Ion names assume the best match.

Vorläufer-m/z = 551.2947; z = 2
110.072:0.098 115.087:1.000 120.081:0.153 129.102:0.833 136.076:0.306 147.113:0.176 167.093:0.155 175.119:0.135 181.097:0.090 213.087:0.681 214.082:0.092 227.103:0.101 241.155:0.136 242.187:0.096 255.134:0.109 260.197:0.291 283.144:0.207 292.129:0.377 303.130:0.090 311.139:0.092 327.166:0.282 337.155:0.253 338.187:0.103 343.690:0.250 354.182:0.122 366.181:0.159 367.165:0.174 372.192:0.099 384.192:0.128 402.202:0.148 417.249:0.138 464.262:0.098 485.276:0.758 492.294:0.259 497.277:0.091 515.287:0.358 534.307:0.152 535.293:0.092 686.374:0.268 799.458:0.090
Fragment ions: 175.119 -> y1 +R, 492.294 -> y4 +FLG, 686.374 -> y5 +H(cam), 343.690 -> y5++, 799.458 -> y6 +L, 464.262 -> y8++ +GA, 303.130 -> b4, 214.082 -> b3-H2O, 110.072 -> imm(H), 120.081 -> imm(F)
Candidates, best first: {"SSGALH(cam)FLGR": "90%"}
Mods: carbamidomethylation on H6
Monoisotopic mass: 1100.5727 Da
Intensity explained: 17%
Precursor neutral mass: 1100.575 Da
Order not shown by the fragments: G3-A4, F7-G9

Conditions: Protease: trypsin. The instrument in this experiment was Q Exactive HF-X.